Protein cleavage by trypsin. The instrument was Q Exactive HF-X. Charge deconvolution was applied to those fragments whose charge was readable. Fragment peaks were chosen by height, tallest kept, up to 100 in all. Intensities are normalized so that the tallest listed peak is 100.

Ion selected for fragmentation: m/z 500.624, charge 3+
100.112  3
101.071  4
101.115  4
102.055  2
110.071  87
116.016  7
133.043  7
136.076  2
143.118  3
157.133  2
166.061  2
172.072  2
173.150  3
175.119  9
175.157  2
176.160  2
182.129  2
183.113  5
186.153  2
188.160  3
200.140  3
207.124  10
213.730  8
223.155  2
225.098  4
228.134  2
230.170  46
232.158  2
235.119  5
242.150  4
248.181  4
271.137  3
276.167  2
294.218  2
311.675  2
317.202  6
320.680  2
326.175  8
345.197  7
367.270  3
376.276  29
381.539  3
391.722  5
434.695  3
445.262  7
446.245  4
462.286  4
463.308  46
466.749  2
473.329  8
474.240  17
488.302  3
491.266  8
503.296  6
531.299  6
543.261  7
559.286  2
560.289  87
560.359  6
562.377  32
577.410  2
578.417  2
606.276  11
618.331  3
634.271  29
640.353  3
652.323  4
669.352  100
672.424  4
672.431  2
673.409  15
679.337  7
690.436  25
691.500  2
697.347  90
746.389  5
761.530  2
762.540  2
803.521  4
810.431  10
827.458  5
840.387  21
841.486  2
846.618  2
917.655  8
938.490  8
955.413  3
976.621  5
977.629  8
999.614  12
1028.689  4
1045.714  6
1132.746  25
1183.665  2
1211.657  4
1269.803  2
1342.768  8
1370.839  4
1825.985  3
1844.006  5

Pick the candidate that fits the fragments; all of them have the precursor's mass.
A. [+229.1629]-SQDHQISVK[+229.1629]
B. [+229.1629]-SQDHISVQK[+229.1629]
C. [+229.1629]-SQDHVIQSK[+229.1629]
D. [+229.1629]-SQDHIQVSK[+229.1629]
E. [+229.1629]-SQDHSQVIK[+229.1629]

Choose D, [+229.1629]-SQDHIQVSK[+229.1629]. Matched fragment ions of the b and y series: 9 for A, 9 for B, 9 for C, 13 for D and 7 for E.

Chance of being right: 99%
Peak labels:
  669.352 a4
  697.347 b4
  110.071 imm H
  560.289 b3
  230.170 whole tag
  463.308 y2
  562.377 y3
  376.276 y1
  690.436 y4
  673.409 y4-NH3
  810.431 b5
  938.490 b6
  679.337 b4-H2O
  445.262 b2
  543.261 b3-NH3
  317.202 b1
  803.521 y5
  242.150 int(IQ)
  101.071 imm Q
  672.424 y4-H2O
  200.140 int(QV-CO)
  223.155 y2-H2O++
  1183.665 y8
  232.158 y2++
  228.134 int(QV)